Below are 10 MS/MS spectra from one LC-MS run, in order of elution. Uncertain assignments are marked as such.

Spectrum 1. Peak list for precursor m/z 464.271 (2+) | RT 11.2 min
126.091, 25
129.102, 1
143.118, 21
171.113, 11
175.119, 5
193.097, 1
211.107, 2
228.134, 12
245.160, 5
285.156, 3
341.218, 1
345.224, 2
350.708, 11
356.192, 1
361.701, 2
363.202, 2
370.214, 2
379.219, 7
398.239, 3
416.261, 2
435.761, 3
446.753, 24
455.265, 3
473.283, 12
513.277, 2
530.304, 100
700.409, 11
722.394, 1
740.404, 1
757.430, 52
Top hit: NVALGNAIR
Match probability: 60%
Peak annotations: {"y(1)": 175.12, "y(4)": 473.28, "y(5)": 530.30, "b(3)": 285.16, "b(4)": 398.24, "b(5)": 455.27, "y(5)-NH3": 513.28, "int(VALG)": 341.22, "int(ALGN)": 356.19}

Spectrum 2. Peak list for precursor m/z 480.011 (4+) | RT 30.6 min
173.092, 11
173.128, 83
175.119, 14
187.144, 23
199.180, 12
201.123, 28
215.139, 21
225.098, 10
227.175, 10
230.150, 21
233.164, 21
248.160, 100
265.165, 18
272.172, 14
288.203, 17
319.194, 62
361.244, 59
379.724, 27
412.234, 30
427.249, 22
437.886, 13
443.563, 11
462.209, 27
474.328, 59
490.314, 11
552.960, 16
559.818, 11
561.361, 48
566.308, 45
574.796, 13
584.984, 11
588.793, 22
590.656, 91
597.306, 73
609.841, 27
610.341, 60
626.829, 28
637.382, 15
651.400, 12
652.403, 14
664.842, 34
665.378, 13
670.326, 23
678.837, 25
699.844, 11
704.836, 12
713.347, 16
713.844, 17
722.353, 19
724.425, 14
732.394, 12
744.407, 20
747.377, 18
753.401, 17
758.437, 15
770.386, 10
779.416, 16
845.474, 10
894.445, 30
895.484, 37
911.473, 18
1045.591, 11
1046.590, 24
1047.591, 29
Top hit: none found

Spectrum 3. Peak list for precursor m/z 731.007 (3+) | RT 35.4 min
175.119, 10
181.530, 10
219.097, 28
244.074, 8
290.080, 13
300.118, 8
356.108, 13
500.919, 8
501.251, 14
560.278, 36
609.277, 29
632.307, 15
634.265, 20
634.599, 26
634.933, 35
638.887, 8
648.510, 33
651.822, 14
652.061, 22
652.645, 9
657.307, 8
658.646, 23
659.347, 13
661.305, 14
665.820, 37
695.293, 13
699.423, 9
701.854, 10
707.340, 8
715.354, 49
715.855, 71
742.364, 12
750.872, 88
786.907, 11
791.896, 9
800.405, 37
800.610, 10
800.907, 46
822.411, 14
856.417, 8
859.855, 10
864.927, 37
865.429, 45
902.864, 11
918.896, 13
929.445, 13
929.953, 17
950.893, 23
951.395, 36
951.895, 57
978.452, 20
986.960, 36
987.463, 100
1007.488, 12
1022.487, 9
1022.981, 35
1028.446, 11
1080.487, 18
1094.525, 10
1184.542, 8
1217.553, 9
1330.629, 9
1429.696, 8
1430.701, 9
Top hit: C(+57.02)GSGPVHISGQHLVAVEEDAE
Match probability: 99%
Molecular formula: C91H143N27O34S
Share of listed intensity explained: 47%
Cleavages seen: 11 of 20
Peak annotations: {"y(2)": 219.10, "b(7)": 695.29, "b(11)": 1080.49, "b(12)": 1217.55, "b(12)++": 609.28, "b(13)": 1330.63, "b(13)++": 665.82, "b(14)": 1429.70, "b(14)++": 715.35, "b(15)++": 750.87, "b(16)++": 800.41, "b(17)++": 864.93, "b(18)++": 929.45, "b(19)++": 986.96, "b(20)++": 1022.49, "b(13)-NH3++": 657.31, "b(15)-NH3++": 742.36, "b(16)-NH3++": 791.90, "b(17)-NH3++": 856.42, "b(19)-NH3++": 978.45, "b(14)++ 13C": 715.86, "b(16)++ 13C": 800.91, "b(17)++ 13C": 865.43, "b(18)++ 13C": 929.95, "b(14) 13C": 1430.70}

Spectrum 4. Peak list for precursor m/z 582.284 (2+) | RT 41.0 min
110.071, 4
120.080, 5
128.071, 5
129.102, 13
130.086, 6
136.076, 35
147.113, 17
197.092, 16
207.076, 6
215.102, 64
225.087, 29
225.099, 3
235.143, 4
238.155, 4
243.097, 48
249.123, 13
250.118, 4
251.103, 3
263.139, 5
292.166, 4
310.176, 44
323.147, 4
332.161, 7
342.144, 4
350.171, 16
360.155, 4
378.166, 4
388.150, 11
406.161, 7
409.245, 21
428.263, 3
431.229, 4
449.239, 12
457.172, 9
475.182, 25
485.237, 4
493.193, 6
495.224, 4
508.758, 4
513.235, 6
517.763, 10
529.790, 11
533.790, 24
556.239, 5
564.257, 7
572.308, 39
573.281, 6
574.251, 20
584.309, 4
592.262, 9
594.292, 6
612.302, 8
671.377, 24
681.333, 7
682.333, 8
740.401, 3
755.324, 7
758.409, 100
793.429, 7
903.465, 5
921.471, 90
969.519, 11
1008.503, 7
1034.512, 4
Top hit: (+26.02)-ESYSVYVYK
Match probability: 90%
Share of listed intensity explained: 77%
Cleavages seen: 8 of 8
Peak annotations: {"y(1)": 147.11, "y(2)": 310.18, "y(3)": 409.25, "y(4)": 572.31, "y(5)": 671.38, "y(6)": 758.41, "y(7)": 921.47, "y(8)": 1008.50, "b(2)": 243.10, "b(3)": 406.16, "b(4)": 493.19, "b(5)": 592.26, "b(6)": 755.32, "y(1)-H2O": 129.10, "y(1)-NH3": 130.09, "y(2)-H2O": 292.17, "y(6)-H2O": 740.40, "y(7)-H2O": 903.47, "b(2)-H2O": 225.09, "b(3)-H2O": 388.15, "b(4)-H2O": 475.18, "b(5)-H2O": 574.25, "a(1)": 128.07, "a(2)": 215.10, "a(3)": 378.17, "prec-H2O++": 573.28, "int(VY-CO)": 235.14, "int(SY)": 251.10, "int(VY)": 263.14, "int(YSV-H2O)": 332.16, "int(YSV)": 350.17, "int(SVYV)": 449.24, "int(YSVY)": 513.24, "imm(Y)": 136.08}

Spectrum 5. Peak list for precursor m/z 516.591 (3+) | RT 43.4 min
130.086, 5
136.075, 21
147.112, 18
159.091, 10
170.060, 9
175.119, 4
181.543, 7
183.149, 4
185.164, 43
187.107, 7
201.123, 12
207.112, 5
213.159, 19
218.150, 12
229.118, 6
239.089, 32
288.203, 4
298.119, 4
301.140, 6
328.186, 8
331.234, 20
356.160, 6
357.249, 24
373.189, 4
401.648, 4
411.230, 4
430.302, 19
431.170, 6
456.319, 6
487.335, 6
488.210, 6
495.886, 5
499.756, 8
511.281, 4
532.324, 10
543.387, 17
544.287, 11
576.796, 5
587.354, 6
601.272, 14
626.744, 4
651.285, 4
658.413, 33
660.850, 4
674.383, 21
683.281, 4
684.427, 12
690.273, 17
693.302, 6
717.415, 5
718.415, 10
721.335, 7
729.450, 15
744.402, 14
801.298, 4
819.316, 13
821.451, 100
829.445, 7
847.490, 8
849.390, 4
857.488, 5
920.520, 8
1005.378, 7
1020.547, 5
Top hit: WK(+58.01)DSDEADLVLAK
Match probability: 75%
Peak annotations: {"y(1)": 147.11, "y(2)": 218.15, "y(3)": 331.23, "y(4)": 430.30, "y(5)": 543.39, "y(6)": 658.41, "y(7)": 729.45, "b(2)": 373.19, "b(3)": 488.21, "b(5)": 690.27, "b(6)": 819.32, "b(8)": 1005.38, "y(1)-NH3": 130.09, "y(2)-NH3": 201.12, "b(2)-NH3": 356.16, "b(6)-H2O": 801.30, "b(6)-NH3++": 401.65, "int(DLV)": 328.19, "imm(W)": 159.09}

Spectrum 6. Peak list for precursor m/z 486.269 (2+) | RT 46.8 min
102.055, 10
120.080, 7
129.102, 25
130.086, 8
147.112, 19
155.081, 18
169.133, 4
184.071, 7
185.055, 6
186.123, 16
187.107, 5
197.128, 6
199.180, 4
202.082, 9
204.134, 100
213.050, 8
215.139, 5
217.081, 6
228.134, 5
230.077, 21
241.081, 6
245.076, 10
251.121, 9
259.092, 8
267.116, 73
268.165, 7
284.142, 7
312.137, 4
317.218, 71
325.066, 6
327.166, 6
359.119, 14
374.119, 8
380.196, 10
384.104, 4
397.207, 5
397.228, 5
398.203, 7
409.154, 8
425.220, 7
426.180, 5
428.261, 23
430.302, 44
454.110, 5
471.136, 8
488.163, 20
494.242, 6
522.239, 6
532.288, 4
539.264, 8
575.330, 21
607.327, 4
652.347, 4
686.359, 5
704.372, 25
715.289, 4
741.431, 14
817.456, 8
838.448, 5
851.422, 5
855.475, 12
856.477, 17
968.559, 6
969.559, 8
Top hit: (+26.02)-QIEKNWK
Match probability: 40%
Peak annotations: {"y(1)": 147.11, "y(4)": 575.33, "y(5)": 704.37, "y(6)": 817.46, "b(1)": 155.08, "b(2)": 268.17, "b(3)": 397.21, "y(1)-H2O": 129.10, "y(1)-NH3": 130.09, "y(5)-H2O": 686.36, "imm(E)": 102.06}

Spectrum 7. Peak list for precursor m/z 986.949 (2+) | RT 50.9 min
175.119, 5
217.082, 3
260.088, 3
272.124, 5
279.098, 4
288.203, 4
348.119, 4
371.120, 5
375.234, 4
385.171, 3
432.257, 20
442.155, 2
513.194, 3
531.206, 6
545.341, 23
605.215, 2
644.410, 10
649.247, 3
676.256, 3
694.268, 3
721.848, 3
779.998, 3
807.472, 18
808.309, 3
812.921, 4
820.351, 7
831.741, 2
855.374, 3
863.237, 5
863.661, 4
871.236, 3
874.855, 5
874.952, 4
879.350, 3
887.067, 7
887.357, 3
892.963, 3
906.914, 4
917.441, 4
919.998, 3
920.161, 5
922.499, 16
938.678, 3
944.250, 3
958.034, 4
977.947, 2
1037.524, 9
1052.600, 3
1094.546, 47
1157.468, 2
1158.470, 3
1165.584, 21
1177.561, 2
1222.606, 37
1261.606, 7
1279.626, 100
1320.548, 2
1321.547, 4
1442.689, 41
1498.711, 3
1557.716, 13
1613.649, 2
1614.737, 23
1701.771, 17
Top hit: AAQ(+0.98)SGDYGGAGDDYVLGSLR
Match probability: 95%
Molecular formula: C83H125N23O33
Share of listed intensity explained: 79%
Cleavages seen: 17 of 19
Peak annotations: {"y(1)": 175.12, "y(2)": 288.20, "y(3)": 375.23, "y(4)": 432.26, "y(5)": 545.34, "y(6)": 644.41, "y(7)": 807.47, "y(8)": 922.50, "y(9)": 1037.52, "y(10)": 1094.55, "y(11)": 1165.58, "y(12)": 1222.61, "y(13)": 1279.63, "y(14)": 1442.69, "y(14)++": 721.85, "y(15)": 1557.72, "y(16)": 1614.74, "y(17)": 1701.77, "b(3)": 272.12, "b(6)": 531.21, "b(7)": 694.27, "b(9)": 808.31, "b(10)": 879.35, "y(13)-H2O": 1261.61, "b(6)-H2O": 513.19, "b(7)-H2O": 676.26, "prec-H2O++": 977.95, "int(Q(+0.98)S)": 217.08, "int(SGD)": 260.09, "int(DY)": 279.10}

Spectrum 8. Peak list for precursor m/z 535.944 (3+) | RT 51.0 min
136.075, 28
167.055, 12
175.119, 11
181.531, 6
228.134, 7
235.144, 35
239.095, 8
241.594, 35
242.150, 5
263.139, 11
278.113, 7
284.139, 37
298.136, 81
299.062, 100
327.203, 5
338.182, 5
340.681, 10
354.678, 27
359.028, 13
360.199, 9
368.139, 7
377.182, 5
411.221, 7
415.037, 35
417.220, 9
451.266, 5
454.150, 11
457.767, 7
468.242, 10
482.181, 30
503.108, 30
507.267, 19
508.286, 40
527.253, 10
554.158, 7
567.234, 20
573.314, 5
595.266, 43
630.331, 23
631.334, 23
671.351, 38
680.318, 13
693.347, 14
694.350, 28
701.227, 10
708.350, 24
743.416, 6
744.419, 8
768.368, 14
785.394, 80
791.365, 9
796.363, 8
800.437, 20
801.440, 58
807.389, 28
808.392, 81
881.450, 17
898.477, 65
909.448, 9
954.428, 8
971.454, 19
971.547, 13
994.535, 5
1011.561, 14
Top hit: M(+15.99)T(-18.01)HNLLLNYGLYR
Match probability: 80%
Peak annotations: {"y(1)": 175.12, "y(2)": 338.18, "y(3)": 451.27, "y(4)": 508.29, "y(5)": 671.35, "y(6)": 785.39, "y(7)": 898.48, "y(8)": 1011.56, "b(3)": 368.14, "b(4)": 482.18, "b(4)++": 241.59, "b(5)": 595.27, "b(5)++": 298.14, "b(6)": 708.35, "b(6)++": 354.68, "b(7)++": 411.22, "b(8)++": 468.24, "y(6)-NH3": 768.37, "y(7)-NH3": 881.45, "y(8)-NH3": 994.54, "int(NL)": 228.13, "int(NY)": 278.11, "imm(Y)": 136.08}

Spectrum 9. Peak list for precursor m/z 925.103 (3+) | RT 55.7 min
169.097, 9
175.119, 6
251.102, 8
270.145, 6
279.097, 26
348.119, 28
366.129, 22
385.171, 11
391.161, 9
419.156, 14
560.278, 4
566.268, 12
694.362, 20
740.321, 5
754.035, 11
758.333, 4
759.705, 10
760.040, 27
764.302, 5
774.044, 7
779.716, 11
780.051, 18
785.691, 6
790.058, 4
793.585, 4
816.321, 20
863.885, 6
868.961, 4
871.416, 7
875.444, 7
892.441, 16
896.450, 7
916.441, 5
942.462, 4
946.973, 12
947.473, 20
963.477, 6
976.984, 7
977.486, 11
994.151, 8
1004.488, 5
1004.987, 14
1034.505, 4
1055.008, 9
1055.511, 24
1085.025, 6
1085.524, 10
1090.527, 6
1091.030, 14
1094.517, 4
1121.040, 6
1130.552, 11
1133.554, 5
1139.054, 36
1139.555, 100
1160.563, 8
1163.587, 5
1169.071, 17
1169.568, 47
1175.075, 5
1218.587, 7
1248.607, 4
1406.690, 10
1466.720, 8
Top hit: no reliable match

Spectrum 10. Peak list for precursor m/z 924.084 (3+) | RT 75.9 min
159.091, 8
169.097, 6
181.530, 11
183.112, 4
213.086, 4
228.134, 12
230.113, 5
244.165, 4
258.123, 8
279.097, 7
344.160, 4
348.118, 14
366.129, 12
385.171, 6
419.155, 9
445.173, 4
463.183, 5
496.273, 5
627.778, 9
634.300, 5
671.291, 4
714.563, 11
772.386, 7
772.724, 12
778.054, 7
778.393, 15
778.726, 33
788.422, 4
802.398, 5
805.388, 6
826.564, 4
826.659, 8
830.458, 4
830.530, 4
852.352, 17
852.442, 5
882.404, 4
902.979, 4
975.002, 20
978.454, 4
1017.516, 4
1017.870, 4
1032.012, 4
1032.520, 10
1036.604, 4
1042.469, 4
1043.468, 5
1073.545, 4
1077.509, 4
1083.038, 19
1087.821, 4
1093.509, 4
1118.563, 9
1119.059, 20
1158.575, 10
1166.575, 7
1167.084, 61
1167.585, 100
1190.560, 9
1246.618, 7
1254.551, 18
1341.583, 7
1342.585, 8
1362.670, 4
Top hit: AWFQTPYTTFGQSPDGC(+57.02)STVM(+15.99)FPK as its M+1 isotope
Match probability: 70%
Peak annotations: {"y(2)": 244.17, "y(9)": 1042.47, "y(11)": 1254.55, "y(11)++": 627.78, "y(12)": 1341.58, "y(12)++": 671.29, "b(2)": 258.12, "b(5)": 634.30, "imm(W)": 159.09, "y(9) 13C": 1043.47, "y(12) 13C": 1342.59}

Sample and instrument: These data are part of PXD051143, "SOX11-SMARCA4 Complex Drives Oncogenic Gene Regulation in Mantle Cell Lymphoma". Biological source: Homo sapiens. Sample details: strain: JVM2; material: nuclear protein extract; genotype: BioID2-SOX11 fusion; treatment: doxycycline 0.1 ug/mL and biotin 50 uM; time: 24 h; extract: streptavidin pull-down of biotinylated proteins. Digestion was done with trypsin. Note that the data were acquired on Orbitrap Fusion Lumos with HCD fragmentation.